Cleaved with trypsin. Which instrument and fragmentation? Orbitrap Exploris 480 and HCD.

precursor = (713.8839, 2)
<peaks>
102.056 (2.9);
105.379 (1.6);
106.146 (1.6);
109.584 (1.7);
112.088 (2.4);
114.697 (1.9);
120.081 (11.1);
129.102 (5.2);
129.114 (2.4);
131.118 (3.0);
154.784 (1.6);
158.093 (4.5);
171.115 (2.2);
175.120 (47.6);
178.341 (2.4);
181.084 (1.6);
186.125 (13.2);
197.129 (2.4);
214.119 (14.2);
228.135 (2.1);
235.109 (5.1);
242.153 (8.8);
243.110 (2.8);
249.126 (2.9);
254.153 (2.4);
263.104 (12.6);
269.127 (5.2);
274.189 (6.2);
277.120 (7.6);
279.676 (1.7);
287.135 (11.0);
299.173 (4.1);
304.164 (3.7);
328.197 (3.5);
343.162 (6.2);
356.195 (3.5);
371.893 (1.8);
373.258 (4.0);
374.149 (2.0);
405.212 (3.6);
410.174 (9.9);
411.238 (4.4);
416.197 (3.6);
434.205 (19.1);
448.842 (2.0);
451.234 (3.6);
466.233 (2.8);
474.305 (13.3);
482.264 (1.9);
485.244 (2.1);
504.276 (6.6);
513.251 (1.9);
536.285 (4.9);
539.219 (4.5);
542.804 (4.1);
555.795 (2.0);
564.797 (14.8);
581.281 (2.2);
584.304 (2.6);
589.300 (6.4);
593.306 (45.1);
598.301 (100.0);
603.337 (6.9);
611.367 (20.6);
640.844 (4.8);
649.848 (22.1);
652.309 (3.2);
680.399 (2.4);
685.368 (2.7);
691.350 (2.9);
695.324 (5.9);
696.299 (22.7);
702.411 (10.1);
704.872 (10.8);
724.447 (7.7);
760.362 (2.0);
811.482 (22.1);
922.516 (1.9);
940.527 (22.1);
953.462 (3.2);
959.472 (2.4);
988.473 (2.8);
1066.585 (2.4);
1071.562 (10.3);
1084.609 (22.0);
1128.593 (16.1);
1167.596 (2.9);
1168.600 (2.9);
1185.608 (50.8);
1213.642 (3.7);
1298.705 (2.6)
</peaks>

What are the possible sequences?
- GALGGMESIHTVVR (99%)

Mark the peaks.
m/z 175.120: y1
m/z 274.189: y2
m/z 373.258: y3
m/z 474.305: y4
m/z 611.367: y5
m/z 724.447: y6
m/z 811.482: y7
m/z 940.527: y8
m/z 1071.562: y9
m/z 536.285: y9++
m/z 1128.593: y10
m/z 564.797: y10++
m/z 1185.608: y11
m/z 593.306: y11++
m/z 1298.705: y12
m/z 649.848: y12++
m/z 685.368: y13++
m/z 242.153: b3
m/z 299.173: b4
m/z 356.195: b5
m/z 953.462: b10
m/z 158.093: y1-NH3
m/z 922.516: y8-H2O
m/z 555.795: y10-H2O++
m/z 1167.596: y11-H2O
m/z 1168.600: y11-NH3
m/z 584.304: y11-H2O++
m/z 640.844: y12-H2O++
m/z 328.197: a5
m/z 704.872: precursor-H2O++
m/z 171.115: int. LG
m/z 228.135: int. LGG
m/z 102.056: imm E
m/z 112.088: imm R-NH3
m/z 129.114: imm R

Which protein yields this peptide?
Glycine/betaine/L-proline ABC transporter, periplasmic-binding protein (DVU_2297, Q729Q3, Nitratidesulfovibrio vulgaris), residues 212 to 225.

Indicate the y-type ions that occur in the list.
y1, y2, y3, y4, y5, y6, y7, y8, y9, y10, y11, y12 and y13.

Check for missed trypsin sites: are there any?
Count: 0.

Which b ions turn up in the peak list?
b3, b4, b5 and b10.